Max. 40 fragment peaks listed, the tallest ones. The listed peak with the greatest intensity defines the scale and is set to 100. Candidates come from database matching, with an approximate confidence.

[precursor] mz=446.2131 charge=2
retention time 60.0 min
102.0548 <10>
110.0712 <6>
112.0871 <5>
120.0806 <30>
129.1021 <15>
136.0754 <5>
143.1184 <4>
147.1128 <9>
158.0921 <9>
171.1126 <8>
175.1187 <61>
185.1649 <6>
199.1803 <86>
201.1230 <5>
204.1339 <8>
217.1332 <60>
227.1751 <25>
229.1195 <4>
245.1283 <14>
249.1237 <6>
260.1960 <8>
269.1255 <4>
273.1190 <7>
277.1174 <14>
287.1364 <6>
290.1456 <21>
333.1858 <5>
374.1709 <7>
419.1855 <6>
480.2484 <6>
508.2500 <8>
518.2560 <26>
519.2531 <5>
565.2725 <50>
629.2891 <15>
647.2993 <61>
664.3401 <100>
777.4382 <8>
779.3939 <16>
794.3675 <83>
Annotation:
| m/z | ion |
|---|---|
| 102.05 | imm E |
| 112.09 | imm R-NH3 |
| 120.08 | imm F |
| 158.09 | y1-NH3 |
| 175.12 | y1 |
| 201.12 | int. EV-CO |
| 217.13 | a2 |
| 229.12 | int. EV |
| 245.13 | b2 |
| 249.12 | int. FE-CO |
| 273.12 | y2-NH3 |
| 277.12 | int. FE |
| 290.15 | y2 |
| 374.17 | b3 |
| 419.19 | y3 |
| 518.26 | y4 |
| 629.29 | y5-H2O |
| 647.30 | y5 |
| 794.37 | y6 |
Best hit: PFEVEDR 99%
Cleavages seen: 6 of 6
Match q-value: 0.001
Measured neutral mass: 890.412 Da
Order not fixed by the main ion series: none

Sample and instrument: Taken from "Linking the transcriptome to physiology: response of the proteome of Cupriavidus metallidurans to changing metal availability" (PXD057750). Organism of origin: Cupriavidus metallidurans CH34. Conditions of this sample: medium: Tris-buffered mineral salt medium with sodium gluconate. Protease for the digest: trypsin. Fragmentation was carried out by HCD, with Orbitrap Exploris 480 as the instrument.